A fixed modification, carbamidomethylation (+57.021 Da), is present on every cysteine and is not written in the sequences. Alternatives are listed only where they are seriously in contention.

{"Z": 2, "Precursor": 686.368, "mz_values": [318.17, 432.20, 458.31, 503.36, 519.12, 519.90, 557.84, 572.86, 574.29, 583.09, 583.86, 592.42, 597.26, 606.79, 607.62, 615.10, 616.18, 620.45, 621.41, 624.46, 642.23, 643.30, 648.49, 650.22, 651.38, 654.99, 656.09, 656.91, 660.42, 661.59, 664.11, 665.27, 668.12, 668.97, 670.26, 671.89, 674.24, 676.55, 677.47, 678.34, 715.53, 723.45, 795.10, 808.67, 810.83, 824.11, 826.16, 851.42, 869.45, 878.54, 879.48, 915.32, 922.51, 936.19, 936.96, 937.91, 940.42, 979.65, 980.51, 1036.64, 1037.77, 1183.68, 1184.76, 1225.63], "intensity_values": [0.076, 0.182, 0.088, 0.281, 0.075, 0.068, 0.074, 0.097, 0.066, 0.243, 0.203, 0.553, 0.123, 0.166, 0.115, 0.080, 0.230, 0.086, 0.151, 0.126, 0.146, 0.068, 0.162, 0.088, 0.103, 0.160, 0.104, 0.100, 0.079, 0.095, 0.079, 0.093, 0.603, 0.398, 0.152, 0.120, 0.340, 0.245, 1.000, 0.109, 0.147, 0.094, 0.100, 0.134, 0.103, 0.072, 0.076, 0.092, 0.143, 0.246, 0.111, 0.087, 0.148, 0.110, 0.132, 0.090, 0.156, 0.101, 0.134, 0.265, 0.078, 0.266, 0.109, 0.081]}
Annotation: 432.20 -> y_3, 503.36 -> y_4, 715.53 -> y_6, 878.54 -> y_7, 979.65 -> y_8, 1036.64 -> y_9, 519.12 -> y_9^2+, 1183.68 -> y_10, 592.42 -> y_10^2+, 869.45 -> b_8, 940.42 -> b_9, 1225.63 -> b_11, 318.17 -> b_3-H2O, 851.42 -> b_8-H2O, 922.51 -> b_9-H2O, 677.47 -> prec-H2O^2+, 879.48 -> y_7 isotope, 1037.77 -> y_9 isotope, 1184.76 -> y_10 isotope
Best candidate: TSFGTYVLAWVK
Assignment confidence: 99%
Runners-up: none close
Formula: C67H98N14O17
Bond coverage: 8 of 11
Protein match: Probable glutamyl endopeptidase, chloroplastic (KP509_01G107700, A0A8T2VP26)
Organism: Ceratopteris richardii
Order not shown by the fragments: T1-S2, V7-L8, W10-V11

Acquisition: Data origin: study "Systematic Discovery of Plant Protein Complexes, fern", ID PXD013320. The sample comes from Ceratopteris richardii. Conditions of this sample: run type: fraction series; material: frond extract; extract: native extract, size exclusion chromatography. Proteins were subjected to digestion with trypsin. The spectra were recorded on Orbitrap Fusion. Expect fragment mass errors of up to 0.5 m/z.